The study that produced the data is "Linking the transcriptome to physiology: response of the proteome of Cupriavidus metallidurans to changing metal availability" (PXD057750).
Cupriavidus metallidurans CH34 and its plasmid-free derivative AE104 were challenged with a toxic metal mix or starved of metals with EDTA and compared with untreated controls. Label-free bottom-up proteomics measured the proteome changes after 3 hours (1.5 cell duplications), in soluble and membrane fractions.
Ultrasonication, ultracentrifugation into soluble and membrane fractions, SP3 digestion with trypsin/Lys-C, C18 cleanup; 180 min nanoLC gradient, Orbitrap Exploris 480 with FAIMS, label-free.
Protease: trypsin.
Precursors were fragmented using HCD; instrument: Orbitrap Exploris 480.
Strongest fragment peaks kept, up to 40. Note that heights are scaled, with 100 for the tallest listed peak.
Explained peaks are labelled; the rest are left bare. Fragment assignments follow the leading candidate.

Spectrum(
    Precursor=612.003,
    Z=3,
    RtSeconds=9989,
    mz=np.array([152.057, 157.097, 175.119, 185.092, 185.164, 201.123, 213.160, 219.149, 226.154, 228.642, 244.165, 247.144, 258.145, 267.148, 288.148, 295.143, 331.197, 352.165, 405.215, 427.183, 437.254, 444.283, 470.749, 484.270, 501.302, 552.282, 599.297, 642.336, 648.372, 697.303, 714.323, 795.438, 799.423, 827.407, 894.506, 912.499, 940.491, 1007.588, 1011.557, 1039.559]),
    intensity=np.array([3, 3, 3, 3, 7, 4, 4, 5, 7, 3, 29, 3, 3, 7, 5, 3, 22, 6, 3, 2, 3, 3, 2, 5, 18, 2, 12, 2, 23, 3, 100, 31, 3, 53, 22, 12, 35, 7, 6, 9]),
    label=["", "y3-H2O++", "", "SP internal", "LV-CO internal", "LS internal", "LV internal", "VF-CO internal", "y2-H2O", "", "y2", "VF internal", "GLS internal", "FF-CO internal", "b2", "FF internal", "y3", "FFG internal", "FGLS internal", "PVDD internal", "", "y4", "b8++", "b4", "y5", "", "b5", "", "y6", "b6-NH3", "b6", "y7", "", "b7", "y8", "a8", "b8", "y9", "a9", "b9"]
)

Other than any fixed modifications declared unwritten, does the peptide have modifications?
No, nothing to report.

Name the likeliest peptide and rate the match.
RMPVDDILVFFGLSPK
Probability correct: 99%

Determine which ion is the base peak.
m/z 714.323 represents b6, namely the first 6 residues (RMPVDD), charge 1+.